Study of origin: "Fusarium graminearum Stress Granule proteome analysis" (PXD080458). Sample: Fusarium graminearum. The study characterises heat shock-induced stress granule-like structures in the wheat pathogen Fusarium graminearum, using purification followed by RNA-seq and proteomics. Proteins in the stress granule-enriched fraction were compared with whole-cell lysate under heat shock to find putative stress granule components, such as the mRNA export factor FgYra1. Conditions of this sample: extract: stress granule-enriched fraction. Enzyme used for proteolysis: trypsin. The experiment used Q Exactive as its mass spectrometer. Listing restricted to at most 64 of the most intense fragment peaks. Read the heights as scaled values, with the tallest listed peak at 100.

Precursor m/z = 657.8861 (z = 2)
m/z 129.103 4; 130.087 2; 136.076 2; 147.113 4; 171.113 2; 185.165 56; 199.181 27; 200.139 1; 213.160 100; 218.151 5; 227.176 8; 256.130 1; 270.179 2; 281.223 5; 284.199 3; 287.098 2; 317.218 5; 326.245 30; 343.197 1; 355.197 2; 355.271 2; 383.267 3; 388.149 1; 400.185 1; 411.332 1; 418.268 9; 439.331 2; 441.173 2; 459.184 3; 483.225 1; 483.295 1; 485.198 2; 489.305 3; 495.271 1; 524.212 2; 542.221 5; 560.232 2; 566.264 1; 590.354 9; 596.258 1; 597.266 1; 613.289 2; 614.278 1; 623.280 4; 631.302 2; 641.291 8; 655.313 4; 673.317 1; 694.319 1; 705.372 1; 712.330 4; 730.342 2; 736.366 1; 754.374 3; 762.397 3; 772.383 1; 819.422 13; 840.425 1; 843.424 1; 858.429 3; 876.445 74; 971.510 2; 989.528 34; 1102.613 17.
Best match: IVIIGGGDTATVAK (almost certain)
Mods: none
Theoretical neutral mass: 1313.7555 Da
Error: +1.7 ppm
Intensity explained: 85%
Backbone bonds with an ion: 11 of 13
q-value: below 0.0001
Protein match: Phosphoglycerate kinase (FUG_LOCUS133264, A0A679NZP7)
Residues: 485-498
Neutral mass: 1313.758 Da
Ions assigned: 129.103 y1-H2O+; 130.087 y1-NH3+; 147.113 y1+; 171.113 IG internal; 185.165 a2+; 199.181 II-CO internal; 200.139 y2-H2O+; 213.160 b2+; 218.151 y2+; 227.176 II internal; 284.199 IIG internal; 287.098 GGGD internal; 317.218 y3+; 326.245 b3+; 343.197 ATVA internal; 383.267 VIIG internal; 411.332 a4+; 418.268 y4+; 439.331 b4+; 489.305 y5+; 495.271 y11++; 590.354 y6+; 762.397 y8+; 819.422 y9+; 858.429 y10-H2O+; 876.445 y10+; 971.510 y11-H2O+; 989.528 y11+; 1102.613 y12+